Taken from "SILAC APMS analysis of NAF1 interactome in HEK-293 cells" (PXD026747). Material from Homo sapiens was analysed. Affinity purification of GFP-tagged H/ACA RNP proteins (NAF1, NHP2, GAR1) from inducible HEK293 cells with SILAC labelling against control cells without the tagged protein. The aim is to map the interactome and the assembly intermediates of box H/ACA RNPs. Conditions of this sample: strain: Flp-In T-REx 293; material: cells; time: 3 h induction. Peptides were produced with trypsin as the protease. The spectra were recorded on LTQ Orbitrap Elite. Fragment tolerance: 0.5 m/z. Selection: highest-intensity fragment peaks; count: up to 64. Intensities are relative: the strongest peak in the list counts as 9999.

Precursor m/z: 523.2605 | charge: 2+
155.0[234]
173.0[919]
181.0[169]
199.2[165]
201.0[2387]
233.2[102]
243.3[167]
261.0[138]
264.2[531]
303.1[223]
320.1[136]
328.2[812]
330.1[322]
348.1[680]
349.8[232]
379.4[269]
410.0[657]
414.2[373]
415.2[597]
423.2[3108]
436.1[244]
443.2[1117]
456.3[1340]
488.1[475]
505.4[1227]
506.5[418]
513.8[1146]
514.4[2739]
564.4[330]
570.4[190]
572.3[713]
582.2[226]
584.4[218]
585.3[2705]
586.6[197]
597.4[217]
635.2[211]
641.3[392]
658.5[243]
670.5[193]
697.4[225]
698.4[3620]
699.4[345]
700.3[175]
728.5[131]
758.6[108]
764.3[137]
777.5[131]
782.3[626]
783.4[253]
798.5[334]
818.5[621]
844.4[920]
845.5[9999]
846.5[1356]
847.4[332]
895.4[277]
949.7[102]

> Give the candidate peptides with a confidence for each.
#1 AEFGDFDIK(+4), almost certain, 99%

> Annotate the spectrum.
a2 at 173.0, b2 at 201.0, y2 at 264.2, a3 at 320.1, b3-H2O at 330.1, b3 at 348.1, y6(2+) at 349.8, y7(2+) at 423.2, p-H2O(2+) at 514.4, y5 at 641.3, y6 at 698.4, y6 13C at 699.4, b7-H2O at 764.3, b7 at 782.3, b7 13C at 783.4, y7 at 845.5, y7 13C at 846.5, b8 at 895.4